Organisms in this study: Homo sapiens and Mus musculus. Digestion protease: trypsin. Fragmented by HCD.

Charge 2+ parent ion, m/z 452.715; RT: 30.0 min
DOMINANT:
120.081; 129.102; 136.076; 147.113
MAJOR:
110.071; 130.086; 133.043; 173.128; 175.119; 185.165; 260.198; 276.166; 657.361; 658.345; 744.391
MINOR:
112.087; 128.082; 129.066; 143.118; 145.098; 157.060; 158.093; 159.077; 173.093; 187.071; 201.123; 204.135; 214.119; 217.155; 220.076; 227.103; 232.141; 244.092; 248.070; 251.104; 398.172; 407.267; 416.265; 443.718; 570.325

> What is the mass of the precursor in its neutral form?
Multiplying (m/z − 1.00728) by 2 gives a neutral mass of 903.415 Da.

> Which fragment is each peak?
y1	147.113
y2	260.198
y3	407.267
y4	570.325
y5	657.361
y6	744.391
b2	248.070
y1-18	129.102
y1-17	130.086
a1	133.043
a2	220.076
internal SY	251.104
internal SYF	398.172
F immonium	120.081
Y immonium	136.076

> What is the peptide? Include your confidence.
C(+57.02)SSYFLK (prob. 0.99)

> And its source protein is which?
Coiled-coil-helix-coiled-coil-helix domain-containing protein 7 (Chchd7, Q8K2Q5, Mus musculus), residues 37 to 43.

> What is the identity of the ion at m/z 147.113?
Ion: y1. m/z: 147.113. Corresponds to the last residue (K), charge 1+.

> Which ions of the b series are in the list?
b2.